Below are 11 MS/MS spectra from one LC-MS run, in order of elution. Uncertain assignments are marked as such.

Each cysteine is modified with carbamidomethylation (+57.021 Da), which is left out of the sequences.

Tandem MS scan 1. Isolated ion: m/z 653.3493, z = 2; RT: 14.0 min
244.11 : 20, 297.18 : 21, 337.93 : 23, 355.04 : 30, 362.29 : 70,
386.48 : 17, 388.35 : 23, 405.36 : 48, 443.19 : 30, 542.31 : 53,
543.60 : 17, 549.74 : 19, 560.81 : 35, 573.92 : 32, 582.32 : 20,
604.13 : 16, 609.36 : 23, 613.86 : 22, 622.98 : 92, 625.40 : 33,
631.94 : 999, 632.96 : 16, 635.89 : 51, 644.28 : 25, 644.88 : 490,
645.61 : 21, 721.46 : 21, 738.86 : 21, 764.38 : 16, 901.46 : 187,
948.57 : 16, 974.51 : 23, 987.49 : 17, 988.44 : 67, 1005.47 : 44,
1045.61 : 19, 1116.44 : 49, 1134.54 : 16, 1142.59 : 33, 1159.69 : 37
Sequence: AATAARPFDSK(carb)K, probability 85%; other, probability 15%
Explained peaks:
244.11	b3
297.18	b4-H2O
388.35	y3-NH3
405.36	y3
542.31	b6
582.32	y10++
644.28	parent-H2O++
901.46	b9
974.51	y8-NH3
988.44	b10
1142.59	b11-NH3
1159.69	b11

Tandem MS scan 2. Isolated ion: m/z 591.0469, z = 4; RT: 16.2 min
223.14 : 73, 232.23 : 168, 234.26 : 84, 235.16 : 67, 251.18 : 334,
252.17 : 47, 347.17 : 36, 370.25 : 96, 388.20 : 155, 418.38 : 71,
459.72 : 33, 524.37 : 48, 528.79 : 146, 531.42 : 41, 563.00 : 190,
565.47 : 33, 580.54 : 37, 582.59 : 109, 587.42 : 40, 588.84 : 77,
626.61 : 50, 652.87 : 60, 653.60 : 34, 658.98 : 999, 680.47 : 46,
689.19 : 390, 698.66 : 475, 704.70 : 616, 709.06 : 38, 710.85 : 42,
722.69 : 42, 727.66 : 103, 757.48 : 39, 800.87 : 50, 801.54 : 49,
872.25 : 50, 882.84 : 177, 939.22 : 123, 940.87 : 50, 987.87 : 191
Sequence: LHHPLYSHPERYYHLAN(deam)GR, probability 98%
Explained peaks:
223.14	a2
232.23	y2
234.26	b4-H2O++ or b2-NH3
251.18	b2
347.17	y3
370.25	b3-H2O
388.20	b3
418.38	y4
531.42	y5
588.84	y14+++
658.98	y16+++
689.19	y11++
698.66	y17-H2O+++
704.70	y17+++
800.87	y13++
882.84	y14++
939.22	y15++
987.87	y16++

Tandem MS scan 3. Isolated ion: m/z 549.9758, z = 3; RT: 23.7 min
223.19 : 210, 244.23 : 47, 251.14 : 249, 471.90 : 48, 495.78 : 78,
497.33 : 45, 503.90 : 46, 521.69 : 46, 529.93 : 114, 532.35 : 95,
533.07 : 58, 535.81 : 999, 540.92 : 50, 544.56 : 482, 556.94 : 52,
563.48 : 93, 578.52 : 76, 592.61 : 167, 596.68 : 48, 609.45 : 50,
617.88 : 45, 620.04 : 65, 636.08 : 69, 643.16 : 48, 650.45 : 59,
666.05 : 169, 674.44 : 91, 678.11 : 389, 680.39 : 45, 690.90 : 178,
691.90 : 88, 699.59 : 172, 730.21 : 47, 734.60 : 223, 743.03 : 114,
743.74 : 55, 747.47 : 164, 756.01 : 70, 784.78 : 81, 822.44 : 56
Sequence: HLYFRPAGIGAFK(carb)K, probability 50%; HLYFRPAGIGAFKK(carb), probability 35%; other, probability 15%
Explained peaks for the leading candidate:
223.19	a2
251.14	b2
471.90	b8++
544.56	y10++
556.94	b10++
592.61	b11++
617.88	y11++
666.05	b12++
699.59	y12++
756.01	y13++

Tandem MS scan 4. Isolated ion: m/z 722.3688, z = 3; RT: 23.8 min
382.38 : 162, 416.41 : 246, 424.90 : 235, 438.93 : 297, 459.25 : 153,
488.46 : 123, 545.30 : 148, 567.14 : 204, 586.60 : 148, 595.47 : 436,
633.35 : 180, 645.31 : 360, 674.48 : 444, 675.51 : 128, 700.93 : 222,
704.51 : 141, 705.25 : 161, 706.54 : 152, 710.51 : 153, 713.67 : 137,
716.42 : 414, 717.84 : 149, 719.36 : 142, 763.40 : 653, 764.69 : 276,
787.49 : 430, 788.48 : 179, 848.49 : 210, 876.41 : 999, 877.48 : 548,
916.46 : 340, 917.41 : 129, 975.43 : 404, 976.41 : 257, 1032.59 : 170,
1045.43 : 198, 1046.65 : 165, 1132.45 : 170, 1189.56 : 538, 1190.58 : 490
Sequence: ARYEGEGLVGSEELEELKR with an M+1 precursor, probability 99%
Explained peaks:
382.38	b7++
416.41	y3
438.93	b8++
488.46	b9++
545.30	y4
567.14	y9++
595.47	y10++
645.31	y11++
674.48	y5
675.51	y5 M+1
716.42	parent-H2O+++
763.40	b7
787.49	y6
788.48	y6 M+1
848.49	a8
876.41	b8
877.48	b8 M+1
916.46	y7
917.41	y7 M+1
975.43	b9
976.41	b9 M+1
1032.59	b10
1045.43	y8
1132.45	y9
1189.56	y10
1190.58	y10 M+1

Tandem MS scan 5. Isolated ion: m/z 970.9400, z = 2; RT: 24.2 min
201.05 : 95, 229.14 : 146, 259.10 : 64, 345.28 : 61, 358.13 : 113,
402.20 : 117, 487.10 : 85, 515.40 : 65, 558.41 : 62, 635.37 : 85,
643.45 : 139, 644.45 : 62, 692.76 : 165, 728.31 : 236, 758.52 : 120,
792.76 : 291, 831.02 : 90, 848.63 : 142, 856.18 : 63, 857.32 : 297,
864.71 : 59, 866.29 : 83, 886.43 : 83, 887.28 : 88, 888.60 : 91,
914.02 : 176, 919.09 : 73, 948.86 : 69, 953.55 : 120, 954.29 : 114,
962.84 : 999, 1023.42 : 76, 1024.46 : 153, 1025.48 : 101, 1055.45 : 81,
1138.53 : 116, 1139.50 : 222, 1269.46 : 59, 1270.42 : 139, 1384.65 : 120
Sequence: DLEEANMNHEN(deam)QLGGLR, probability 85%; DLEEANMNHENQ(deam)LGGLR, probability 10%
Explained peaks for the leading candidate:
201.05	a2
229.14	b2
345.28	y3
358.13	b3
402.20	y4
487.10	b4
515.40	y5
558.41	b5
635.37	y11++
643.45	y6
644.45	y6 M+1
692.76	y12++
728.31	y13++
758.52	y7
857.32	y15++
887.28	y8
962.84	parent-NH3++
1024.46	y9
1025.48	y9 M+1
1138.53	y10
1269.46	y11

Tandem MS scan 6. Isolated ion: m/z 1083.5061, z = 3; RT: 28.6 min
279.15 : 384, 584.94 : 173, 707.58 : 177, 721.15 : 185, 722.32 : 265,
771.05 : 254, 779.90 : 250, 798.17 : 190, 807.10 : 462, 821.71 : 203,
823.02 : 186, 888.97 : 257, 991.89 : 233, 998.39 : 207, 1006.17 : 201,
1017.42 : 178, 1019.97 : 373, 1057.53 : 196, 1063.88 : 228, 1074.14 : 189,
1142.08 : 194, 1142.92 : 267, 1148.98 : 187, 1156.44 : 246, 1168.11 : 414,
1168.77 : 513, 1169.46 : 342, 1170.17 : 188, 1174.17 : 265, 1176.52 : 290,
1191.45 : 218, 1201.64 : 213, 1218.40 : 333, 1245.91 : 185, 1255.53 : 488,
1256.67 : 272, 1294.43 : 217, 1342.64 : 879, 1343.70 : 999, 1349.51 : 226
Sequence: SSSRGPSYSTINGYTAYISSPSYVETESTR with an M+1 precursor, probability 90%
Explained peaks:
584.94	y10++
722.32	y6
771.05	b15-H2O++
779.90	b15++
1006.17	y18++
1168.77	y10
1170.17	y21++
1255.53	y11
1256.67	y11 M+1
1294.43	b13
1342.64	y12

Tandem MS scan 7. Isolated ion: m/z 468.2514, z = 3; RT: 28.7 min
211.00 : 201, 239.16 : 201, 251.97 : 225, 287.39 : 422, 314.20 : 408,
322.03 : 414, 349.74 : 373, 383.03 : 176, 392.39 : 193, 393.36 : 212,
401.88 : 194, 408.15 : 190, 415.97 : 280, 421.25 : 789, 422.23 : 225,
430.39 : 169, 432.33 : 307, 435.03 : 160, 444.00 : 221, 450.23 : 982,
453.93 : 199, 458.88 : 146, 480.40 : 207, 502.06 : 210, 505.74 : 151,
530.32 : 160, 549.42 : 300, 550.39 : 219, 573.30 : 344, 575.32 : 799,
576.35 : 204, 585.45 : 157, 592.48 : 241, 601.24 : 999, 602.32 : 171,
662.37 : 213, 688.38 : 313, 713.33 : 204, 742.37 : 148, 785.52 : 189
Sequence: GGHMFAPLK(carb)VFR, probability 90%
Explained peaks:
251.97	b3
322.03	y2
349.74	b7++
383.03	b4
401.88	y6++
421.25	y3
422.23	y3 M+1
430.39	y10+++
530.32	b5
592.48	y4
601.24	b6
602.32	b6 M+1

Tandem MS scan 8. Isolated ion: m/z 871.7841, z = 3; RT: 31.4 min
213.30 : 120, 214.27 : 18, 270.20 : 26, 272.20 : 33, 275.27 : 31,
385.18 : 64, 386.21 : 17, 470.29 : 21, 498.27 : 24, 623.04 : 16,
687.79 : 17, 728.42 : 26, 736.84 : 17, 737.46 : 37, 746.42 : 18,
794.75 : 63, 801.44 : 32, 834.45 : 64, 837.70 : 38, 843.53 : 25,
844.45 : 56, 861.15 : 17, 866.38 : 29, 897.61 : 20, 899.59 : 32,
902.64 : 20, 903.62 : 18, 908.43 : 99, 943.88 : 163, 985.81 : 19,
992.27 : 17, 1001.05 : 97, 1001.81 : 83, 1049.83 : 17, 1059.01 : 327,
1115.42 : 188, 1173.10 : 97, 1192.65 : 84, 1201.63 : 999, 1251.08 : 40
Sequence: LVGDLDDAQVDVERAN(deam)GVASALEKK, probability 90%
Explained peaks:
213.30	b2
270.20	b3
275.27	y2
385.18	b4
386.21	b4 M+1
470.29	a5
498.27	b5
794.75	y15++
801.44	y23+++
908.43	y17++
943.88	y18++
1001.05	y19++
1059.01	y20++
1115.42	y21++

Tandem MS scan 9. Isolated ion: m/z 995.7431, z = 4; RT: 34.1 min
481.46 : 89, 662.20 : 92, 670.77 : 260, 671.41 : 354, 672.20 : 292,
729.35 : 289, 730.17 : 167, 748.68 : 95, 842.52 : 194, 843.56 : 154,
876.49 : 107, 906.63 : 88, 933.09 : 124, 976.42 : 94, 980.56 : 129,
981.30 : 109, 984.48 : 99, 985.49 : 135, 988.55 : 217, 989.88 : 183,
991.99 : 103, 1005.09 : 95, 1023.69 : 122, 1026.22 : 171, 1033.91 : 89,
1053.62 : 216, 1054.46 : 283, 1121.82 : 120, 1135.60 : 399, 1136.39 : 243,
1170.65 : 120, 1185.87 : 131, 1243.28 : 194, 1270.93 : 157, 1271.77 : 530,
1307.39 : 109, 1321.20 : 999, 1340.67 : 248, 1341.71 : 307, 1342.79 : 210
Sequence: FQSSANRVINFHTFVDGGAGYVDGVPGGTSVIGGGPSAQR with an M+1 precursor, probability 80%; other, probability 20%
Explained peaks:
729.35	y8
730.17	y8 M+1
842.52	y9
985.49	b9-H2O
1053.62	b20++
1270.93	b24++
1340.67	y15

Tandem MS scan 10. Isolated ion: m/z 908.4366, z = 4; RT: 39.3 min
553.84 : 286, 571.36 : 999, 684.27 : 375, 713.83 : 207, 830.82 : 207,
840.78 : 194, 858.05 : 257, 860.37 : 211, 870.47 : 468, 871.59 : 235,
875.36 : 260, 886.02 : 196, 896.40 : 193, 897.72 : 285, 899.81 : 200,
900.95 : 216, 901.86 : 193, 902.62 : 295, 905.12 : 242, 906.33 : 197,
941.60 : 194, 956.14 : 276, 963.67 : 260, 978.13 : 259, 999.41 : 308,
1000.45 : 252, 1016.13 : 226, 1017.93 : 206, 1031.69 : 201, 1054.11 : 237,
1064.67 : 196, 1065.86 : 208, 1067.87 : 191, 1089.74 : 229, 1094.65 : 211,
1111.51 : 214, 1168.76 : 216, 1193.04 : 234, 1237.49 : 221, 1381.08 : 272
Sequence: MSMREVDEQMLNVQNKNSSYFVEWIPNNVK with an M+1 precursor, probability 90%
Explained peaks:
553.84	b9++
571.36	y5
684.27	y6
870.47	y7
871.59	y7 M+1
999.41	y8
1067.87	b18++
1111.51	b19++
1193.04	b20++
1237.49	b10
1381.08	b23++

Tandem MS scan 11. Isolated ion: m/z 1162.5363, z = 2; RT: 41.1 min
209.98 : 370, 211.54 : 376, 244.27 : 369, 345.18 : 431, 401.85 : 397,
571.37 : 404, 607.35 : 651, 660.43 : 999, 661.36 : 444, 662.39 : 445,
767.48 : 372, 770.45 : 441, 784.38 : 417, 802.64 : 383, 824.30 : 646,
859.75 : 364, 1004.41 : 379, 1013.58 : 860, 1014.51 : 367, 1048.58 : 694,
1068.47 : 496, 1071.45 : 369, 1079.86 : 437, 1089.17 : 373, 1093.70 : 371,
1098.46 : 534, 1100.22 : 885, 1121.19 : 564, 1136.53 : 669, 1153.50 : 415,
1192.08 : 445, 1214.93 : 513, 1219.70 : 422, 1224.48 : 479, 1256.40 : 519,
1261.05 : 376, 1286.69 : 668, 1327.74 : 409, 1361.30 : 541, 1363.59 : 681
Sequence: YLGTTAAPWYWSCYGNSGLR with an M+1 precursor, probability 40%; other, probability 60%
Explained peaks:
345.18	y3
607.35	b6
660.43	b7-H2O
661.36	b7-H2O M+1
1013.58	y9
1014.51	y9 M+1
1153.50	parent-H2O++

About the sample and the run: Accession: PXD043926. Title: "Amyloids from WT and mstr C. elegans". Species: Caenorhabditis elegans. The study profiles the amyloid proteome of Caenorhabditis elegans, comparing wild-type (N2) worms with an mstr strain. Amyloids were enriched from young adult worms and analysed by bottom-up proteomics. Conditions of this sample: strain: N2; genotype: wild type; material: whole worms; time: young adult; extract: amyloid enrichment (water-recovered, NaCl-precipitated insoluble fraction). The digestion used trypsin. Tandem mass spectra were obtained on Orbitrap Fusion Lumos by means of HCD fragmentation. The fragment scans are low resolution (about ±0.5 m/z).